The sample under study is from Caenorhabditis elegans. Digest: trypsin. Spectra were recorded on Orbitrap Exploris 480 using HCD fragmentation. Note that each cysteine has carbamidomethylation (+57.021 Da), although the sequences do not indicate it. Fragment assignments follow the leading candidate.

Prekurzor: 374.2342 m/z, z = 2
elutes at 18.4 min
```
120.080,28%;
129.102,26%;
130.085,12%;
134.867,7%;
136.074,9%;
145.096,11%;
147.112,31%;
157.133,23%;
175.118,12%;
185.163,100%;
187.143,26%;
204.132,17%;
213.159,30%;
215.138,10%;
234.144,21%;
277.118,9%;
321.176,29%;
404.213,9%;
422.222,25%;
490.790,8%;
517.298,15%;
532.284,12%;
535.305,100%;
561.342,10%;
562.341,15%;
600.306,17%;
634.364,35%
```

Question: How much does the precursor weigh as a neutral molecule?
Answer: 746.454 Da, i.e. (m/z − 1.00728) × 2.

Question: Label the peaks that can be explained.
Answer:
- 147.112: y1 +K
- 234.144: y2 +S
- 321.176: y3 +S
- 422.222: y4 +T
- 535.305: y5 +L
- 213.159: b2 +LV
- 129.102: y1-18
- 130.085: y1-17
- 404.213: y4-18
- 517.298: y5-18
- 185.163: a2
- 187.143: internal LT-28
- 215.138: internal LT

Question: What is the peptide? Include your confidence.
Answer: {"LVLTSSK": "very high"}